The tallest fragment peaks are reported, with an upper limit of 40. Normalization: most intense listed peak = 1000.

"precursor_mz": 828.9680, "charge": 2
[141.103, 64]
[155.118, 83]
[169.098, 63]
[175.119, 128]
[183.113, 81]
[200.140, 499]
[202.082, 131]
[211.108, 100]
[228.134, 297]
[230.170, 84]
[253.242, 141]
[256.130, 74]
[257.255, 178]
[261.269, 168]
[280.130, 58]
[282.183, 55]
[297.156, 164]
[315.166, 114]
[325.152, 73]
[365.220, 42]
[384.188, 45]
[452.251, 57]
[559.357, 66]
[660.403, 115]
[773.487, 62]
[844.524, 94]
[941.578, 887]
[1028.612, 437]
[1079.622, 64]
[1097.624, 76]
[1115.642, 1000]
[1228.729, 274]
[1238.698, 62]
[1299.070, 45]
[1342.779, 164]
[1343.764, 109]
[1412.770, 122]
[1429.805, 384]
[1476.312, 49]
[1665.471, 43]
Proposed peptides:
1. NLSNLSSPAITSIALR, 99%
PTMs: none | Calculated monoisotopic mass: 1655.9206 Da | Bonds covered: 11 of 15 | Order taken from the database: N1-L2, S12-L15
What each peak is:
| m/z | ion |
|---|---|
| 141.103 | int PA-CO |
| 169.098 | int PA |
| 175.119 | y1 |
| 200.140 | a2 |
| 202.082 | int SN |
| 211.108 | b2-NH3 |
| 228.134 | b2 |
| 256.130 | int SPA |
| 282.183 | int PAI |
| 297.156 | b3-H2O |
| 315.166 | b3 |
| 559.357 | y5 |
| 660.403 | y6 |
| 773.487 | y7 |
| 844.524 | y8 |
| 941.578 | y9 |
| 1028.612 | y10 |
| 1097.624 | y11-H2O |
| 1115.642 | y11 |
| 1228.729 | y12 |
| 1342.779 | y13 |
| 1412.770 | y14-NH3 |
| 1429.805 | y14 |

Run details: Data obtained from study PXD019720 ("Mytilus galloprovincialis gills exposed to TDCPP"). The sample analysed here came from Mytilus galloprovincialis. Experimental condition: run type: fraction series; material: gills; mixed conditions: control, solvent control (acetone) and TDCPP 10 µg/L at 7 and 28 days; extract: high pH reversed-phase peptide fraction; fraction: fraction 6. The digest was prepared with trypsin. Instrument | LTQ Orbitrap Elite.